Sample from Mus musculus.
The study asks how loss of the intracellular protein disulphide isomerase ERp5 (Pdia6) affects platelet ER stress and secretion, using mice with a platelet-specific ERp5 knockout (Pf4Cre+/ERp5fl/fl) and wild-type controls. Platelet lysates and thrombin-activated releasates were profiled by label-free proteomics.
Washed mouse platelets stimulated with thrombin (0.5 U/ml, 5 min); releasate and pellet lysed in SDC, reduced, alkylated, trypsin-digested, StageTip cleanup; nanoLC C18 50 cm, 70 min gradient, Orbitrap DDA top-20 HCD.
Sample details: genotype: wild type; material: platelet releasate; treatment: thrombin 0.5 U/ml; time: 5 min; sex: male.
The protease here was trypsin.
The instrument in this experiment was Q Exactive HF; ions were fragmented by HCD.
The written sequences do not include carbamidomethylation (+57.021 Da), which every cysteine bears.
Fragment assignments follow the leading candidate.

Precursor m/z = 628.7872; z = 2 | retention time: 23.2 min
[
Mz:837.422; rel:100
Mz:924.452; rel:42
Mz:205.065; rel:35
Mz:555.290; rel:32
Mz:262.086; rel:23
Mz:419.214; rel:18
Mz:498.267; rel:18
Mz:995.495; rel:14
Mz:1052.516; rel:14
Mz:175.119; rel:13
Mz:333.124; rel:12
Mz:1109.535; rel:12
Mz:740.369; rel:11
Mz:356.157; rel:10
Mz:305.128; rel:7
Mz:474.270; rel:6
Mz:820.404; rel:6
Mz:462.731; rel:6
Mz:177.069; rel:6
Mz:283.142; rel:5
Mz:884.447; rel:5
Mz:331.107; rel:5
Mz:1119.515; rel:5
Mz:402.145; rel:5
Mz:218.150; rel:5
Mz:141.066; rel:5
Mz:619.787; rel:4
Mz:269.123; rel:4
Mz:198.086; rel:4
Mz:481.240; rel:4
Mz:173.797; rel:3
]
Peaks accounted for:
ion	m/z
b2-CH4SO	141.07
y1	175.12
a2	177.07
b3-CH4SO	198.09
b2	205.07
b3	262.09
b4-CH4SO	269.12
internal PGQ	283.14
a4	305.13
b4	333.12
b5-CH4SO	356.16
b5-H2O	402.15
y8++	419.21
y9++	462.73
y4-NH3	481.24
y4	498.27
y5	555.29
precursor-H2O++	619.79
y7	740.37
y8-NH3	820.40
y8	837.42
y9	924.45
y10	995.50
y11	1052.52
y12	1109.54
Possible identities:
  M[Oxidation]GGASPGQGPPER (prob. 0.99)
Formula: C50H81N17O19S | Precursor mass error: -1.3 ppm | Intensity explained: 93% | Cleavages seen: 9 of 12 | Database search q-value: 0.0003 | Protein: Sulfhydryl oxidase 1 (Qsox1, Q8BND5) | Observed mass: 1255.560 Da | Stretches of unproven order: G7-Q8, P10-E12